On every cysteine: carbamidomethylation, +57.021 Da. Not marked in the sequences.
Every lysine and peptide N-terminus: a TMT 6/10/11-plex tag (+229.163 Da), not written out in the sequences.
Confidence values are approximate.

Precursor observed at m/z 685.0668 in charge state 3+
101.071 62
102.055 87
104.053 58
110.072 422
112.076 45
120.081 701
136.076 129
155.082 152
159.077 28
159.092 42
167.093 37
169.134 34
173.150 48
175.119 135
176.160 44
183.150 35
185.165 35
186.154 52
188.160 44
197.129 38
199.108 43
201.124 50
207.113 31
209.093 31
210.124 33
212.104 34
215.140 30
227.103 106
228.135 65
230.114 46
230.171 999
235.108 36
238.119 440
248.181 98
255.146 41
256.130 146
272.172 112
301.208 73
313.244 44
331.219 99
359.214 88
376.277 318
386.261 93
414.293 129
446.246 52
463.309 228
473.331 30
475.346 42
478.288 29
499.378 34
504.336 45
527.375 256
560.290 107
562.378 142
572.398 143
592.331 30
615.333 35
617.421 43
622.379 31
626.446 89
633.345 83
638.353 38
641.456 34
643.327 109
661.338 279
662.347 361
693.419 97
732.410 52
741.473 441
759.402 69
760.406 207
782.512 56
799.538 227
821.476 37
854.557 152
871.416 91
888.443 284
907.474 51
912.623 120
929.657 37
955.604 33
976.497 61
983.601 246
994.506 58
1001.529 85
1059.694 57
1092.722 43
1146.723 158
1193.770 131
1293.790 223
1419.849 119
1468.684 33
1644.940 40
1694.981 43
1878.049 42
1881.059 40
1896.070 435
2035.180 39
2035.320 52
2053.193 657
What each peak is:
immonium E 102.055
immonium F 120.081
y1 175.119
intact tag 230.171
y2-NH3 255.146
y2 272.172
a1 331.219
b1 359.214
b2 446.246
b3 560.290
a4 633.345
internal LGLK 641.456
b4-H2O 643.327
b4 661.338
a5 732.410
b5 760.406
y5-NH3 782.512
y5 799.538
b6 907.474
y6 912.623
b7-H2O 976.497
b7 994.506
y7 1059.694
y8 1146.723
y9 1293.790
y13 1694.981
parent 2053.193
Assignment: ESNTVFSFLGLKPR - confident
Mods: only the fixed ones
Elemental formula: C89[13C]8H155N21[15N]2O25
Backbone bonds with an ion: 11 of 13
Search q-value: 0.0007
From protein: SH3 domain-binding glutamic acid-rich-like protein 2 (SH3BGRL2, Q9UJC5)
Residues: 87-100

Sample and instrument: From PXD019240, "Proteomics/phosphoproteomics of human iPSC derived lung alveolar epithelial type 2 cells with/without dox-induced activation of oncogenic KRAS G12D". Taxonomy: Homo sapiens. Digested with trypsin. MS/MS acquired on Q Exactive HF-X. Where isotope peaks gave a fragment's charge, it was converted to its singly charged m/z.